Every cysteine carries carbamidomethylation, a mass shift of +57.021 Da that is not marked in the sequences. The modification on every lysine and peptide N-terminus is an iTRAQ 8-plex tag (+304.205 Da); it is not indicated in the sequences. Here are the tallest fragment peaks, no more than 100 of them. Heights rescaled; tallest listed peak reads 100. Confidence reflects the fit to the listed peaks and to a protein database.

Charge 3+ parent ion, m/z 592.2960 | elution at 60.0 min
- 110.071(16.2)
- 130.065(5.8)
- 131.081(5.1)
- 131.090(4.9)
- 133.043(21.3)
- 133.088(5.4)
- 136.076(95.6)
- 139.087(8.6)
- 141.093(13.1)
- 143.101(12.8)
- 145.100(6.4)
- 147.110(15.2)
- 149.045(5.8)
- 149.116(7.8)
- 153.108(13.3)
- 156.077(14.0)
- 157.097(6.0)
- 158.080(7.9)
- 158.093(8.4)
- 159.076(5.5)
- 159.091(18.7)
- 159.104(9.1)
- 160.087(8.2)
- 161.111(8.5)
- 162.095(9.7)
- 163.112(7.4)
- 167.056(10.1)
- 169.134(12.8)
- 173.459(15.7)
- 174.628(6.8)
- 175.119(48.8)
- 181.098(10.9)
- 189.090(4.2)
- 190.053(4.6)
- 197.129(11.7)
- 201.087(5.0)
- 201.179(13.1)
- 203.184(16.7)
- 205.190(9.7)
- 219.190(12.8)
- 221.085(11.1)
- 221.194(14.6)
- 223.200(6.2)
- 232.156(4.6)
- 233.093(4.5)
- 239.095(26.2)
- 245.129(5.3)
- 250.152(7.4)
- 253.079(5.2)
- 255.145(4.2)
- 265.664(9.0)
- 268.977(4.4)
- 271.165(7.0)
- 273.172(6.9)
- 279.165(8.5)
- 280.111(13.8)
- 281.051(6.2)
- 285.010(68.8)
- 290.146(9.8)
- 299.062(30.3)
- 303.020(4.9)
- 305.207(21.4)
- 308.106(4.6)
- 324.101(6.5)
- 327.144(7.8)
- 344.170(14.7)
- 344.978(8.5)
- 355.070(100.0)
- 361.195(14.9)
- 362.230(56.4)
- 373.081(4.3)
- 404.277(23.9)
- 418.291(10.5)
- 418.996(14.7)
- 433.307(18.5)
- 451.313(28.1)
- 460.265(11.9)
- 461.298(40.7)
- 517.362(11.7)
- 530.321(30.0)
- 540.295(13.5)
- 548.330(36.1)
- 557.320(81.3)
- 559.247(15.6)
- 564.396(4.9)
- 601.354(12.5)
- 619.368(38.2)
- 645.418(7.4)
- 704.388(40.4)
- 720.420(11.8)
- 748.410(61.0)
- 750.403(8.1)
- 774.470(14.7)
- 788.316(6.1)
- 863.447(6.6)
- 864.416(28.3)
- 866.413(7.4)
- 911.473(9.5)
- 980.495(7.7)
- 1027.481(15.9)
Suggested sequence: GVSAEYCFPVWR
How sure: 0.99
Alternative assignments: none
Matched intensity: 49%; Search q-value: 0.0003
Fragment annotation:
175.119  y(1)
361.195  y(2)
460.265  y(3)
557.320  y(4)
279.165  y(4)^2
704.388  y(5)
864.416  y(6)
1027.481  y(7)
362.230  b(1)
461.298  b(2)
548.330  b(3)
619.368  b(4)
748.410  b(5)
911.473  b(6)
158.093  y(1)-NH3
344.170  y(2)-NH3
540.295  y(4)-NH3
530.321  b(3)-H2O
601.354  b(4)-H2O
433.307  a(2)
720.420  a(5)
131.081  int SA-CO
159.076  int SA
169.134  int PV-CO
197.129  int PV
201.087  int AE
245.129  int FP
280.111  int CF-CO
308.106  int CF
324.101  int YC
133.043  imm C(cam)
136.076  imm Y
159.091  imm W

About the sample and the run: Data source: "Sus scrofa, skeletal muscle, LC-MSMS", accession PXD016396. Source organism: Sus scrofa domesticus. Proteins were proteolysed with trypsin. Data were collected with HCD fragmentation on Orbitrap Fusion.